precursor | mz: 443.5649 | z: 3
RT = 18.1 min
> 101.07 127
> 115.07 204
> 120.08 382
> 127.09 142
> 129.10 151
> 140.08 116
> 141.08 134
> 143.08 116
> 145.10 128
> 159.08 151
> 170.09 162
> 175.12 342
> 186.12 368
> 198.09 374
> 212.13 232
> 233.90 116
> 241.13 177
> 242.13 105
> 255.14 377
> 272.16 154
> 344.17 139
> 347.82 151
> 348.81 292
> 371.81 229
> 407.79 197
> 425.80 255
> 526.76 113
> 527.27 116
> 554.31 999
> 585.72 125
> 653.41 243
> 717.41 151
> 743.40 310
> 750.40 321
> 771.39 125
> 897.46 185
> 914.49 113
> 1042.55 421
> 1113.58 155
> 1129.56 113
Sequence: GGTAGAFGRPGGAPR (highly likely, 90%)
Modified residues: none | Molecular formula: C56H89N21O17 | Monoisotopic mass: 1327.6745 Da | Precursor error: -1.2 ppm | Share of listed intensity explained: 42% | Bonds covered: 5 of 14 | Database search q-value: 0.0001
Assignments: 554.31 y6; 1042.55 y11; 120.08 F immonium; 255.14 y2-NH3; 198.09 b3-H2O; 175.12 y1; 750.40 y8-NH3; 897.46 y9-NH3; 1113.58 y12; 914.49 y9

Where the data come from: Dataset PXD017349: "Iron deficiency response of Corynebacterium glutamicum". The sample derives from Corynebacterium glutamicum ATCC 13032. The sample: strain: ATCC 13032; genotype: wild type; material: cells; medium: glucose minimal medium; time: late exponential phase; treatment: regular iron; dose: 36 µM iron. The proteins were cleaved with trypsin. Which instrument? TripleTOF 6600.